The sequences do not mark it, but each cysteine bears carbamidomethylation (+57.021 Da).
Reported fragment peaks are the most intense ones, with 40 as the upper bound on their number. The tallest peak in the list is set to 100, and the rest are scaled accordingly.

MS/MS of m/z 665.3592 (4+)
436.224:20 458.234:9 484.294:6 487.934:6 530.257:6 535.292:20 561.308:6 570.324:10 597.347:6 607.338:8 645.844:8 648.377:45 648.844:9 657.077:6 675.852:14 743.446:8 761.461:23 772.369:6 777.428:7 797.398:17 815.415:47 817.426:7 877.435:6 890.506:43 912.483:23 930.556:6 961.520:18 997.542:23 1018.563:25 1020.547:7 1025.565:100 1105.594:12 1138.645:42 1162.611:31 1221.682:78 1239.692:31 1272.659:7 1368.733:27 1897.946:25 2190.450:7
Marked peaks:
| m/z | ion |
|---|---|
| 436.224 | y4+ |
| 535.292 | y5+ |
| 645.844 | y13++ |
| 648.377 | y6+ |
| 743.446 | y7-H2O+ |
| 761.461 | y7+ |
| 797.398 | b8-H2O+ |
| 815.415 | b8+ |
| 817.426 | y16++ |
| 890.506 | y8+ |
| 912.483 | b9+ |
| 1018.563 | y10+ |
| 1025.565 | b10+ |
| 1105.594 | y11+ |
| 1138.645 | b11+ |
| 1162.611 | y12+ |
| 1221.682 | b12-H2O+ |
| 1239.692 | b12+ |
| 1272.659 | y13-H2O+ |
| 1368.733 | b13+ |
| 1897.946 | b19+ |
Putative peptide: HAPIHTSAPLLTEQGSGAEILVTGMK (prob. 99%)
Mods: none | Elemental formula: C116H192N32O37S | Precursor error: +8.6 ppm | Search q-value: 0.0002 | Protein match: ATP synthase subunit beta (AM587_10013144, W2GK80) | Residues: 131-156 | Residues whose order the peaks leave open: H1-A8, G17-A18, T23-K26

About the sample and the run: Sampled organism(s): Phytophthora nicotianae. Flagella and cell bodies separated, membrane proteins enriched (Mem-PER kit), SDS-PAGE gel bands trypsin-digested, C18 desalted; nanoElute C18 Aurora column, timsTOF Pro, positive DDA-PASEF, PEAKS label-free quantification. Sample conditions: material: zoospore flagella membrane fraction; time: zoospore stage; medium: V8 liquid medium, then 2% water agar for 7 days, zoospores released in water; extract: membrane-enriched (Mem-PER), SDS-PAGE gel band in-gel tryptic digest. Protease for the digest: trypsin. Instrument = timsTOF Pro.